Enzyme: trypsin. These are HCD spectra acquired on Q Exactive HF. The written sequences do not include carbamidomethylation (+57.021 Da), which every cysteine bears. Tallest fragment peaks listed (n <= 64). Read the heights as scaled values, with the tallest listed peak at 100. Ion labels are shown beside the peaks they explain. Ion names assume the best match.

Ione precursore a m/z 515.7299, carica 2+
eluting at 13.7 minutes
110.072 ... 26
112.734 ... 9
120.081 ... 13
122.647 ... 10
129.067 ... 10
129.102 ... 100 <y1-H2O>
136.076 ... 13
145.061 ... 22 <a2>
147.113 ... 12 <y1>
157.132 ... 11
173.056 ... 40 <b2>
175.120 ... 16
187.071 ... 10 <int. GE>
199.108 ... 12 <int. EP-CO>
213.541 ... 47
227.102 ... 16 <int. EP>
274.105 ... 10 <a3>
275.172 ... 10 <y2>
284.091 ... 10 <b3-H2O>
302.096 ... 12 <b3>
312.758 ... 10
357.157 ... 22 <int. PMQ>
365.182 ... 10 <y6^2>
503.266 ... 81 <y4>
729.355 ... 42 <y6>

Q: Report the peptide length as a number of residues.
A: The peptide has 9 residues.

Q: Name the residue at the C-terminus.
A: That is lysine (K).

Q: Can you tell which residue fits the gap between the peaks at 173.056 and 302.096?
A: For a gap of 129.040, the match is glutamate (E), with residue mass 129.043.

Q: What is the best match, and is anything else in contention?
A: DGEPEPMQK
Estimated confidence: 0.99